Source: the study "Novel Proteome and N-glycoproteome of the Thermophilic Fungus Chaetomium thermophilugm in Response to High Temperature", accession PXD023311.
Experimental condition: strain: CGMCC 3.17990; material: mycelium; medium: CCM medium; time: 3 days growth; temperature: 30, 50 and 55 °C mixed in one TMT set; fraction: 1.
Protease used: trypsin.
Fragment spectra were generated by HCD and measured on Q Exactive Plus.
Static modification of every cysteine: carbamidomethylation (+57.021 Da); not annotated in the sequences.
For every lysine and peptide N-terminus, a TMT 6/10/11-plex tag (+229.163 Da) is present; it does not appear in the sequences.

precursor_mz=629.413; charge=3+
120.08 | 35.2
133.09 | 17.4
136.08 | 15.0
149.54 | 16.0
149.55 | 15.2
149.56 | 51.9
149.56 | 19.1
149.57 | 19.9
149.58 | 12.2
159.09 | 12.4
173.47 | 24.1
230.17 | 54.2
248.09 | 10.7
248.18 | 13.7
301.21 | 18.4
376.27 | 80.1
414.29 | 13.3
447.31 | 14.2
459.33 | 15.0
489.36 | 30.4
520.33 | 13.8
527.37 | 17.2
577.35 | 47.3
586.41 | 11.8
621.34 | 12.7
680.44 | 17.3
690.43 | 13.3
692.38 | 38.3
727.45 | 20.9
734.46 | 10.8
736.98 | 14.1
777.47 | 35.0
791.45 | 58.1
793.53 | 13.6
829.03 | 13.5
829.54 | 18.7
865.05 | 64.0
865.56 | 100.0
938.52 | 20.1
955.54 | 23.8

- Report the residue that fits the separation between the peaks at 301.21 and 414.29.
  The distance between the peaks is 113.08, which fits the residue mass of leucine or isoleucine (L/I), 113.08.

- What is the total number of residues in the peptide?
  Length: 11 residues.

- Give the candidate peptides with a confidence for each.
  ALIAEIEALKK
Confidence in the match: 98%

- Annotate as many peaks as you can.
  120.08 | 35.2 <?>
133.09 | 17.4 <?>
136.08 | 15.0 <?>
149.54 | 16.0 <?>
149.55 | 15.2 <?>
149.56 | 51.9 <?>
149.56 | 19.1 <?>
149.57 | 19.9 <?>
149.58 | 12.2 <?>
159.09 | 12.4 <?>
173.47 | 24.1 <?>
230.17 | 54.2 <cleaved tag>
248.09 | 10.7 <?>
248.18 | 13.7 <?>
301.21 | 18.4 <b1>
376.27 | 80.1 <y1>
414.29 | 13.3 <b2>
447.31 | 14.2 <?>
459.33 | 15.0 <y4++>
489.36 | 30.4 <?>
520.33 | 13.8 <?>
527.37 | 17.2 <b3>
577.35 | 47.3 <?>
586.41 | 11.8 <?>
621.34 | 12.7 <?>
680.44 | 17.3 <y8++>
690.43 | 13.3 <?>
692.38 | 38.3 <?>
727.45 | 20.9 <b5>
734.46 | 10.8 <?>
736.98 | 14.1 <y9++>
777.47 | 35.0 <?>
791.45 | 58.1 <?>
793.53 | 13.6 <?>
829.03 | 13.5 <?>
829.54 | 18.7 <?>
865.05 | 64.0 <?>
865.56 | 100.0 <?>
938.52 | 20.1 <?>
955.54 | 23.8 <?>

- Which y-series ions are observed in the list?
  y1, y4, y8 and y9.

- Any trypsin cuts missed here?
  1 in total, after K10.

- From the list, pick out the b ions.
  b1, b2, b3 and b5.

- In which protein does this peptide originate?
  GRIP domain-containing protein (CTHT_0011310, G0S0U9, Chaetomium thermophilum), residues 448 to 458.